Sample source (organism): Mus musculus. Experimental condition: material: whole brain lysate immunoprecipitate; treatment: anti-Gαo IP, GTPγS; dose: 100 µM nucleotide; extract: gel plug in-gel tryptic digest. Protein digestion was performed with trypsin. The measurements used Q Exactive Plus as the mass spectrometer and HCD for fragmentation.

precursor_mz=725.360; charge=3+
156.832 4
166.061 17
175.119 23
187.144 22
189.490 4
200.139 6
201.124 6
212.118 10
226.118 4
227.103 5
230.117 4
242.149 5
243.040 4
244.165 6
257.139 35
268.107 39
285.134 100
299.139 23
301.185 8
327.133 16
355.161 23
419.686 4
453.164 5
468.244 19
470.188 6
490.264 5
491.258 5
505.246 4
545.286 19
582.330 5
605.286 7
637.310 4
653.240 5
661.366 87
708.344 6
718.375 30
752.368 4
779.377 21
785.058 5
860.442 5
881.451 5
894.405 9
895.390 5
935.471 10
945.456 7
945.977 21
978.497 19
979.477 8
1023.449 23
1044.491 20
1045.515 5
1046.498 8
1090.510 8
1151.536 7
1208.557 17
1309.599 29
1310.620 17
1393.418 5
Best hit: FHPEQLITGKEDAANNYAR (99%)
PTMs: none
Formula: C95H144N28O31
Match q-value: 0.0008
Measured neutral mass: 2173.058 Da
Termini: one end was not made by the enzyme
Residues whose order the peaks leave open: F1-H2, P3-L6, N15-A18
Explained peaks: 175.119: y1, 257.139: a2, 285.134: b2, 355.161: internal PEQ, 468.244: internal PEQL, 637.310: y5, 708.344: y6, 752.368: b6, 779.377: y7, 894.405: y8, 945.456: y17 2+, 1023.449: y9, 1151.536: y10, 1208.557: y11, 1309.599: y12